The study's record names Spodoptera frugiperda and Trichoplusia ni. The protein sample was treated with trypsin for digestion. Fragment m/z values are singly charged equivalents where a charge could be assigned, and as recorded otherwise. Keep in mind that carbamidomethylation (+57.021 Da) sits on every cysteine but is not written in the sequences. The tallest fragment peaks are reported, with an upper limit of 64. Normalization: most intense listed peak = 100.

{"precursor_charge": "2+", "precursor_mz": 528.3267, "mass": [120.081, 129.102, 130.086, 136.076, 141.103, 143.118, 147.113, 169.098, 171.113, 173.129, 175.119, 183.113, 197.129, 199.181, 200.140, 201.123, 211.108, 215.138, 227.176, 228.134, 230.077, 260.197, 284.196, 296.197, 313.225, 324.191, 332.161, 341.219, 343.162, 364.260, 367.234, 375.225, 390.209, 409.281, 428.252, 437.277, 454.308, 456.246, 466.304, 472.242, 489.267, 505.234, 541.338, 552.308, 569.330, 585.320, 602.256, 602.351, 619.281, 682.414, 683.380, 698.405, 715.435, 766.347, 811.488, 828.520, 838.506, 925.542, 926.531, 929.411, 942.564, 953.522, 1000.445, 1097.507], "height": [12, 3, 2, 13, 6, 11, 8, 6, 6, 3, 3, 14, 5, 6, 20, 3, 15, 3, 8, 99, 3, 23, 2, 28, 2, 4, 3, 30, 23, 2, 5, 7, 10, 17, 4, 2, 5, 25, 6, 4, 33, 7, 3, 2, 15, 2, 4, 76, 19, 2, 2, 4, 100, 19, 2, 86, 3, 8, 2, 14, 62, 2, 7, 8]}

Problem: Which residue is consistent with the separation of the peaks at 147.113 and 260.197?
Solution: They sit 113.084 apart, and that matches leucine or isoleucine (L/I) (residue mass 113.084).

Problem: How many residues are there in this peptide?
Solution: It contains 9 residues.

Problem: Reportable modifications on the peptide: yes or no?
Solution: No modification to report.

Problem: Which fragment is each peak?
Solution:
y1+ 147.113
y2+ 260.197
y3+ 375.225
y4+ 489.267
y5+ 602.351
y6+ 715.435
y7+ 828.520
y8+ 942.564
b2+ 228.134
b3+ 341.219
b4+ 454.308
y1-H2O+ 129.102
y1-NH3+ 130.086
y4-NH3+ 472.242
y5-NH3+ 585.320
y6-NH3+ 698.405
y7-NH3+ 811.488
y8-NH3+ 925.542
b2-NH3+ 211.108
b3-NH3+ 324.191
b4-NH3+ 437.277
a2+ 200.140
a3+ 313.225
int(IL-CO) 199.181
int(IL) 227.176
int(ND) 230.077
int(IND) 343.162
int(LIND) 456.246

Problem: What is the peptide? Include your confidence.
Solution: INILINDIK
Assignment confidence: very high, 99%

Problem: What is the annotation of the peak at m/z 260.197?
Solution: m/z 260.197 is due to y2+, that is, the last 2 residues (IK), charge 1+.

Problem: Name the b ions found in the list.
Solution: b2, b3 and b4.